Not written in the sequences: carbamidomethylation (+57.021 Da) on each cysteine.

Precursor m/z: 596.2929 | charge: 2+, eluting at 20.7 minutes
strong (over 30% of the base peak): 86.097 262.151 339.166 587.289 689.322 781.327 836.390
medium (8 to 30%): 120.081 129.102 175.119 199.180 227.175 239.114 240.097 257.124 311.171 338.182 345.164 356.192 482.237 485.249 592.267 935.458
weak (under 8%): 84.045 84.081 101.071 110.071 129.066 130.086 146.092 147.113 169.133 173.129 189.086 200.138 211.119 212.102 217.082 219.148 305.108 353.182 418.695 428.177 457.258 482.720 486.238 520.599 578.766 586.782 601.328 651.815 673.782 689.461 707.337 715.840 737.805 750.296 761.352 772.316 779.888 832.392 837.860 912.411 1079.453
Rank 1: QQVFPGGTDSR (near certain)
Molecular formula: C50H78N16O18; Mass error: +2.7 ppm; Share of listed intensity explained: 63%; Backbone bonds with an ion: 6 of 10; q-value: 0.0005
Peak assignments:
175.119: y1
262.151: y2
592.267: y6
689.322: y7
345.164: y7++
836.390: y8
418.695: y8++
935.458: y9
257.124: b2
356.192: b3
239.114: b2-H2O
240.097: b2-NH3
338.182: b3-H2O
339.166: b3-NH3
485.249: b4-H2O
486.238: b4-NH3
101.071: a1
587.289: prec-H2O++
189.086: TD-CO internal
212.102: PGG internal
217.082: TD internal
428.177: PGGTD internal
84.045: imm(Q-NH3)
120.081: imm(F)

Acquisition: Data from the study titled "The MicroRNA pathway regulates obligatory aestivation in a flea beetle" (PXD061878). The sample comes from Psylliodes chrysocephalus. Experimental condition: material: whole body, adult females (pool of 4). Cleavage enzyme: trypsin. Fragment spectra were generated by HCD and measured on Q Exactive.